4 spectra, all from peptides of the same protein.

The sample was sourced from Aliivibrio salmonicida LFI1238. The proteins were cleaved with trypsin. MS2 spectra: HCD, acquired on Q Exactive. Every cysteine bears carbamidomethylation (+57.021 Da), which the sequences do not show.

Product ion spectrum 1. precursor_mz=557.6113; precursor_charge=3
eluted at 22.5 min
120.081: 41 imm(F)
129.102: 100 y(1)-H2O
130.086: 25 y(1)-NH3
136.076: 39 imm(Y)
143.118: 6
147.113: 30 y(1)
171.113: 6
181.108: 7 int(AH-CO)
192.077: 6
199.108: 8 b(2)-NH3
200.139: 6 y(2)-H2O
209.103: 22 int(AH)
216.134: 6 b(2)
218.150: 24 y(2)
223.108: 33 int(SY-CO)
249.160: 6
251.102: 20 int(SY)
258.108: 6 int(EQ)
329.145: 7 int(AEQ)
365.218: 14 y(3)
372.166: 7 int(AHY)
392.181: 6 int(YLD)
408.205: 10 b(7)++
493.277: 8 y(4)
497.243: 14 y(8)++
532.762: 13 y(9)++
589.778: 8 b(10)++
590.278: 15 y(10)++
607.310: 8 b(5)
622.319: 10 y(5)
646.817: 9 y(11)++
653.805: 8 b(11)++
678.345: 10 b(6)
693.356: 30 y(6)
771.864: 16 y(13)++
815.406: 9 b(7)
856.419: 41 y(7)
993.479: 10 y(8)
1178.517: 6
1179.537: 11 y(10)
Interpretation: KSYLDAHYAEQFAK, 0.99

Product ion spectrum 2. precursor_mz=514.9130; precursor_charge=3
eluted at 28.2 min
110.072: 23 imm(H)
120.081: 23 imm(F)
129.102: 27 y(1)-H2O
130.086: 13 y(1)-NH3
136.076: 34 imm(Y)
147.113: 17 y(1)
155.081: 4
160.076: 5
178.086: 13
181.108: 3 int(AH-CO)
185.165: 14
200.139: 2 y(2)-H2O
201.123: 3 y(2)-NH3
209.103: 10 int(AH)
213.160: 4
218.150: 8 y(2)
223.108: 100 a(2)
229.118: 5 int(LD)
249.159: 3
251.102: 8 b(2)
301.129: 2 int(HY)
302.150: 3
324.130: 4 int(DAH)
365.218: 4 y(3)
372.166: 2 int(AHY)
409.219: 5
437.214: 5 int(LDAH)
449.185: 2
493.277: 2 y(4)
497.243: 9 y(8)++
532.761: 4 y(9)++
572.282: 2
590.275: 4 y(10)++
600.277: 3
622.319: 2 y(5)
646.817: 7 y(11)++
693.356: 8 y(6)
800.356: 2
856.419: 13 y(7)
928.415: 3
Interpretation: SYLDAHYAEQFAK, 0.99

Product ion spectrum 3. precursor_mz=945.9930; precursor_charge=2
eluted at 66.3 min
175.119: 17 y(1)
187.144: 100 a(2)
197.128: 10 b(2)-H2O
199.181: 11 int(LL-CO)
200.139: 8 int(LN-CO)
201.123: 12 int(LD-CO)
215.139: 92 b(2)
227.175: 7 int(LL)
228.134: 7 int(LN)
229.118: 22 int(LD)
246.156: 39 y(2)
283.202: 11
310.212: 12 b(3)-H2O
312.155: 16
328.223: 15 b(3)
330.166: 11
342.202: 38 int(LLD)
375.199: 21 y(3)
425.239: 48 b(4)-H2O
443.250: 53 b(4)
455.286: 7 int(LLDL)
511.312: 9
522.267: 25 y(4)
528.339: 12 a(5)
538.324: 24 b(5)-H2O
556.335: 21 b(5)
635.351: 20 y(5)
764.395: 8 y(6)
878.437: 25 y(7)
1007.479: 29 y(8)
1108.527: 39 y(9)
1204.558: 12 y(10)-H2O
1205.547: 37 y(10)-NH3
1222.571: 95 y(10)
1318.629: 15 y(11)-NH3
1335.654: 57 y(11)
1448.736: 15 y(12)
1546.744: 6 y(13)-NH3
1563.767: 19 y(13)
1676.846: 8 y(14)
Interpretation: TLLDLLNTENELFEAR, 0.99

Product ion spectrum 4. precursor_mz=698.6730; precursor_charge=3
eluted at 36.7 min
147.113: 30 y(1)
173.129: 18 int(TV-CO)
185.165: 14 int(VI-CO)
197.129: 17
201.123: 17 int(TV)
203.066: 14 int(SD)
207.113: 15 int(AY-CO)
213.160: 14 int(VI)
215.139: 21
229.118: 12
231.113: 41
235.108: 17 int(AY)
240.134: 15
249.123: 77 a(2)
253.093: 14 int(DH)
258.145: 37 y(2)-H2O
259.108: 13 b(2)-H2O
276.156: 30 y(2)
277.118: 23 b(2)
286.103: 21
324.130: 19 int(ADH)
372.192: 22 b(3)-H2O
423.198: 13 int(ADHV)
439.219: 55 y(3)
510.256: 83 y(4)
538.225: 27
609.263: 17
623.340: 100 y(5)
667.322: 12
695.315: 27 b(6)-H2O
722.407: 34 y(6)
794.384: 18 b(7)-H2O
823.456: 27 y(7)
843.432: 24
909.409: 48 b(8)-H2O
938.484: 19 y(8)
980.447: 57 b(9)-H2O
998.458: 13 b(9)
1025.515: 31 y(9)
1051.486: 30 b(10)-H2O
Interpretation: EFLADHVDAASDTVIAYEK, 0.99

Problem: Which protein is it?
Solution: Outer membrane efflux protein (VSAL_II0019, B6EQ11).

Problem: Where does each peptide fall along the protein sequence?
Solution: EFLADHVDAASDTVIAYEK (353-371), TLLDLLNTENELFEAR (379-394), KSYLDAHYAEQFAK (395-408), SYLDAHYAEQFAK (396-408).

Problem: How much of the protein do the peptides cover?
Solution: 49 of 440 residues (11%).